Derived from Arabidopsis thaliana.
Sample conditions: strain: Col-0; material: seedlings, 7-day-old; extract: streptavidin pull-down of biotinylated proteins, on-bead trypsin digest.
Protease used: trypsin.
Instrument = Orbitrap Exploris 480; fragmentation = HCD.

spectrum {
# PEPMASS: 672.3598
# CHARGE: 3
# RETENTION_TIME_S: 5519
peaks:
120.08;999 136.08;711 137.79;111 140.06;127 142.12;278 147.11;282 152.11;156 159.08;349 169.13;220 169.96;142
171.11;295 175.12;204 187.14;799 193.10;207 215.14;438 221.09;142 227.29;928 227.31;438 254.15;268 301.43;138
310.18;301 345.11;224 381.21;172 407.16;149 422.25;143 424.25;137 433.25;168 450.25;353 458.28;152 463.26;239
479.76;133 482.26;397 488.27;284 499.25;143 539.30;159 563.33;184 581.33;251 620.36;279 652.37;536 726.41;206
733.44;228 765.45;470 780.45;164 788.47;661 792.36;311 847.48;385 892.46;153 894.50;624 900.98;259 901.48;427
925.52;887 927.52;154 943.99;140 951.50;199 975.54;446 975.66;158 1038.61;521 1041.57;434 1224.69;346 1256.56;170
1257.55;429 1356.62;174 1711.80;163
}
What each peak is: 175.12 (y1), 788.47 (y7), 925.52 (y8), 463.26 (y8^2), 1038.61 (y9), 1224.69 (y10), 726.41 (y12^2), 900.98 (y15^2), 951.50 (y16^2), 215.14 (b2), 892.46 (y15-NH3^2), 254.15 (b3-H2O), 187.14 (a2), 407.16 (int. YEN), 136.08 (Imm-Y), 901.48 (y15^2 13C)
Candidate sequences: {"LTGYENLWLHSTIQIAR": 0.99}
Modifications: none; Calculated monoisotopic mass: 2014.0636 Da; Precursor mass error: -3.0 ppm; Share of listed intensity explained: 33%; Bonds covered: 8 of 16; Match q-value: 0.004; Neutral mass: 2014.058 Da